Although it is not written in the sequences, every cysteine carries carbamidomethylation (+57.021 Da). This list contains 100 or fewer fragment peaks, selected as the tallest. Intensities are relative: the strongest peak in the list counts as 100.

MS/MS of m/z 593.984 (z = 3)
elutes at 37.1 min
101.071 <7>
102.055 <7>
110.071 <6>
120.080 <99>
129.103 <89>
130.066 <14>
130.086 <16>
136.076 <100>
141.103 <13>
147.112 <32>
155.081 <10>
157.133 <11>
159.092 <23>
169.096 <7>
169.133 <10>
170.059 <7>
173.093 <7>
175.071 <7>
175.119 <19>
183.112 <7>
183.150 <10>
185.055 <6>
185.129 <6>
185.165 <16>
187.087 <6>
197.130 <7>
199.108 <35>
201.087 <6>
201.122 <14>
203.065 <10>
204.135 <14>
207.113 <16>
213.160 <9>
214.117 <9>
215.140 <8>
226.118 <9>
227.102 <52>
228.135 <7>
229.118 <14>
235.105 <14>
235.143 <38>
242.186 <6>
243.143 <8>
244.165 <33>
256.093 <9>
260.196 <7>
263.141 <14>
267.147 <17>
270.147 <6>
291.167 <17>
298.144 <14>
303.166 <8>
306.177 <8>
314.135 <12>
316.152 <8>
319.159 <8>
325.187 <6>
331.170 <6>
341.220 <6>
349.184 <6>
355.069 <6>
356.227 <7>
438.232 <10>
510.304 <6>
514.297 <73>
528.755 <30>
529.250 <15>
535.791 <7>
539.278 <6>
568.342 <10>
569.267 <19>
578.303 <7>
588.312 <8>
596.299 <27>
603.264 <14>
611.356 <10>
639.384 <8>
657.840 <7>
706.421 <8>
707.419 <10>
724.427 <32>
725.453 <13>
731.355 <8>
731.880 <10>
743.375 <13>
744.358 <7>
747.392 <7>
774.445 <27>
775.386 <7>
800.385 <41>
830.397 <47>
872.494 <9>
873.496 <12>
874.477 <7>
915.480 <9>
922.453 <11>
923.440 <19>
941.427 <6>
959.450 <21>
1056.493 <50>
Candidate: NKLTGPIPESFGTFSGK (confident, 99%)
Calculated monoisotopic mass: 1778.9203 Da; Intensity explained: 41%; Cleavages seen: 14 of 16; Measured neutral mass: 1778.930 Da; Order not shown by the fragments: N1-K2, T4-G5
Fragment assignments: 102.055 -> E immonium | 120.080 -> F immonium | 129.103 -> y1-H2O | 130.086 -> y1-NH3 | 147.112 -> y1 | 204.135 -> y2 | 226.118 -> b2-NH3 | 243.143 -> b2 | 270.147 -> y5++ | 291.167 -> y3 | 306.177 -> b6++ | 314.135 -> PES internal | 356.227 -> b3 | 438.232 -> y4 | 514.297 -> b5 | 528.755 -> y10++ | 539.278 -> y5 | 588.312 -> prec-NH3+++ | 596.299 -> y6 | 611.356 -> b6 | 706.421 -> b7-H2O | 707.419 -> b7-NH3 | 724.427 -> b7 | 743.375 -> y7 | 830.397 -> y8 | 941.427 -> y9-H2O | 959.450 -> y9 | 1056.493 -> y10

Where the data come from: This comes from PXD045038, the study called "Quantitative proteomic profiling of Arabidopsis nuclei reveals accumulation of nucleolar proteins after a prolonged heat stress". organism=Arabidopsis thaliana. Percoll-gradient nuclei isolation from seedlings; nuclear proteins stacked in SDS-PAGE gel, in-gel trypsin digestion; nanoAcquity nanoLC coupled to Q Exactive Plus, data-dependent acquisition, label-free XIC quantification (Proline). Conditions of this sample: strain: Col-0; material: seedling nuclei; time: 15-day-old seedlings; medium: MS medium with 1% sucrose; extract: nuclear protein extract. Protease: trypsin. Data were collected on Q Exactive Plus.